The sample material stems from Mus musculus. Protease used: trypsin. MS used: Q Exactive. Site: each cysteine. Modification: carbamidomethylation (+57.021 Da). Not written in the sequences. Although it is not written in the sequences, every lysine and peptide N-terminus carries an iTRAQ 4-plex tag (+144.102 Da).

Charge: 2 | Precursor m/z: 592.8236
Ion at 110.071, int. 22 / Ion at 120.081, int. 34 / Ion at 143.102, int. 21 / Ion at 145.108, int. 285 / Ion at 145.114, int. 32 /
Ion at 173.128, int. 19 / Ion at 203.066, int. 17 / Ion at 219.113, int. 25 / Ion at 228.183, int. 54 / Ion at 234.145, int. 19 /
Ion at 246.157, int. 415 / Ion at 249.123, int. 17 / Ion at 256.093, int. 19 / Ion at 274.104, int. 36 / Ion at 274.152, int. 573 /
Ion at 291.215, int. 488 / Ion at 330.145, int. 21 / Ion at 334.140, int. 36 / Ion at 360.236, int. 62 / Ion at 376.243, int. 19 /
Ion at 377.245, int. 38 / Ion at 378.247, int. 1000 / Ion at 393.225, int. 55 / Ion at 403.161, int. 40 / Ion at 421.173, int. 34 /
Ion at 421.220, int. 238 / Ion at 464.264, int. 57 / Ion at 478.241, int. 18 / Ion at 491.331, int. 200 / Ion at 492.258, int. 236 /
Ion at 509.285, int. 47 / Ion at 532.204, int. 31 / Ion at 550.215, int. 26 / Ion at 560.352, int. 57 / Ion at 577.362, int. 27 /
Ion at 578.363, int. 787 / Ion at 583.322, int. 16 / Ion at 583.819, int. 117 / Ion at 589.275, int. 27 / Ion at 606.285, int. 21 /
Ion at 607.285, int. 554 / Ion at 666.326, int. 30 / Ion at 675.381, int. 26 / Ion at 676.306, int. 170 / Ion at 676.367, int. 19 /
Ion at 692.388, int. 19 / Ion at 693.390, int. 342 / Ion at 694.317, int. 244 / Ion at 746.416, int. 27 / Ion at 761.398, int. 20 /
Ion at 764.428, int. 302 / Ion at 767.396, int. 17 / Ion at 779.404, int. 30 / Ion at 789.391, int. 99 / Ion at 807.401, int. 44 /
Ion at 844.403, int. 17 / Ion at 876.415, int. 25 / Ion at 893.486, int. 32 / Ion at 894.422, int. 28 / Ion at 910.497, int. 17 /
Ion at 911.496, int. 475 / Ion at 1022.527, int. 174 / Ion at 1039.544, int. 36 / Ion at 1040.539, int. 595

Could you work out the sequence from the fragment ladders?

A precursor at m/z 592.8236 with charge 2+ means a neutral mass of 1183.633 Da.

y series, C-terminal end first, starting from the mass of water plus a proton (19.018):
y1 291.215: +272.197 = K(+144.10)
y2 378.247: +87.032 = S
y3 491.331: +113.084 = L/I
y4 578.363: +87.032 = S
y5 693.390: +115.027 = D
y6 764.428: +71.038 = A
y7 911.496: +147.068 = F
How far from the last y ion to MH+? 273.14 = E with the terminal +144.10

b series (read from the N-terminus; start 1.007, a proton):
b1 274.152: +273.145 = E with the terminal +144.10
b2 421.220: +147.068 = F
b3 492.258: +71.038 = A
b4 607.285: +115.027 = D
b5 694.317: +87.032 = S
b6 807.401: +113.084 = L/I
Last b ion to whole peptide (MH+, less water): 359.23 = maybe K(+144.10) + S; order not shown

The peptide comes out as EFADSISK, calculated mass 1183.633 Da. The steps do not tell L from I, so the letters chosen there are not shown by the ladders.

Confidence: 0.99
Peaks accounted for:
- 291.215: y_1
- 378.247: y_2
- 491.331: y_3
- 578.363: y_4
- 693.390: y_5
- 764.428: y_6
- 911.496: y_7
- 274.152: b_1
- 421.220: b_2
- 492.258: b_3
- 607.285: b_4
- 694.317: b_5
- 807.401: b_6
- 360.236: y_2-H2O
- 560.352: y_4-H2O
- 675.381: y_5-H2O
- 676.367: y_5-NH3
- 746.416: y_6-H2O
- 893.486: y_7-H2O
- 589.275: b_4-H2O
- 676.306: b_5-H2O
- 789.391: b_6-H2O
- 876.415: b_7-H2O
- 246.157: a_1
- 393.225: a_2
- 464.264: a_3
- 666.326: a_5
- 779.404: a_6
- 583.819: parent-H2O 2+
- 203.066: int DS
- 219.113: int FA
- 256.093: int ADS-H2O
- 274.104: int ADS
- 334.140: int FAD
- 421.173: int FADS
- 120.081: immonium F
- 145.108: whole tag